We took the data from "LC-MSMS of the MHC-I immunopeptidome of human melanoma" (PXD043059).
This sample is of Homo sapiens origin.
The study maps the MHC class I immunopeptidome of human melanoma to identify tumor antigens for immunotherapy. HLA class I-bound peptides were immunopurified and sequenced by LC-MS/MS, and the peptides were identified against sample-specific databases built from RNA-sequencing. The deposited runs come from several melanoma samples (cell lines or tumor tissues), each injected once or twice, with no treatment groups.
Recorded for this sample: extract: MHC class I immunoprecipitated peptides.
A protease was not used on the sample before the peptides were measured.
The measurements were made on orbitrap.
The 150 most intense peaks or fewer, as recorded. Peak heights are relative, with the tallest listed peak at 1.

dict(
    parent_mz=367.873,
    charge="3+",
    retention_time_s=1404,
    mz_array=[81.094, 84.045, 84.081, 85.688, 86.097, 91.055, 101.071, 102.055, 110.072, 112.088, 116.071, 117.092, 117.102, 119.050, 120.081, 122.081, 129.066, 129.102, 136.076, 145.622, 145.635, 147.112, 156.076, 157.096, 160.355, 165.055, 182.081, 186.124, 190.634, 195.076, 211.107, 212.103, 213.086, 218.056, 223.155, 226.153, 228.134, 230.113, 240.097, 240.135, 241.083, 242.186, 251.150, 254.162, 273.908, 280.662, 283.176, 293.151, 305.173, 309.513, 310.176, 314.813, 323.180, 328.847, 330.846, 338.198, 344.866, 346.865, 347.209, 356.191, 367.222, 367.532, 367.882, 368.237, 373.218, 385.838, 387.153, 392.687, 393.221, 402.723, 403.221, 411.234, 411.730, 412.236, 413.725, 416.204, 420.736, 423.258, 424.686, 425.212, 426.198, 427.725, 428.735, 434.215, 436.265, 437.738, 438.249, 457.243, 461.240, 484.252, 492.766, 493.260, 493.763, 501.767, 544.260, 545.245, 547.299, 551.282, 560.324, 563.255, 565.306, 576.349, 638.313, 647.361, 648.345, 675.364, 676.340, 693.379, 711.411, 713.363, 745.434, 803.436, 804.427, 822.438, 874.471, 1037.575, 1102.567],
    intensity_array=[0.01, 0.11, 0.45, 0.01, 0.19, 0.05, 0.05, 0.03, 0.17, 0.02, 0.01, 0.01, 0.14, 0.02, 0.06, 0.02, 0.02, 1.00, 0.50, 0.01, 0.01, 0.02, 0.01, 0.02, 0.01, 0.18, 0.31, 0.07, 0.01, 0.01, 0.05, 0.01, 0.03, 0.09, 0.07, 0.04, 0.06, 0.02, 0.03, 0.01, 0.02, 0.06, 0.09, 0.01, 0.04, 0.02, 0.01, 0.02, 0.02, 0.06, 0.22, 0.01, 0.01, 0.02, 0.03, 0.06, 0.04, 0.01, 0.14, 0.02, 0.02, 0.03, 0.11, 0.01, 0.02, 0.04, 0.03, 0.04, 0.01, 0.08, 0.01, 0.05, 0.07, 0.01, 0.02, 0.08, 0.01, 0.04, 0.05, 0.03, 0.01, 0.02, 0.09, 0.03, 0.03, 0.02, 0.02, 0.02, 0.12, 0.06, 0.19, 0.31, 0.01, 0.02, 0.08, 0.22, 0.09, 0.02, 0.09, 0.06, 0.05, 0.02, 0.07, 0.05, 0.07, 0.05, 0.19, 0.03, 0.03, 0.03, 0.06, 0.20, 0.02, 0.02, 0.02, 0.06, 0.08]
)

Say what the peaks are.
182.081 -> y1 +Y; 310.176 -> y2 +K; 423.258 -> y3 +I; 560.324 -> y4 +H; 280.662 -> y4++; 745.434 -> y6 +GK; 373.218 -> y6++; 874.471 -> y7 +E; 437.738 -> y7++; 501.767 -> y8++ +Q; 228.134 -> b2 +VQ; 293.151 -> y2-NH3; 428.735 -> y7-H2O++; 492.766 -> y8-H2O++; 493.260 -> y8-NH3++; 211.107 -> b2-NH3; 323.180 -> internal GKH; 436.265 -> internal GKHI; 84.045 -> imm(E-H2O); 84.081 -> imm(K-NH3); 86.097 -> imm(L/I); 101.071 -> imm(Q); 102.055 -> imm(E); 110.072 -> imm(H); 136.076 -> imm(Y); 493.763 -> y8-NH3++ isotope

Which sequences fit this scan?
VQEGKHIKY - 99%

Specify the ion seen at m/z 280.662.
mz=280.662; ion=y4++; description=the last 4 residues (HIKY), charge 2+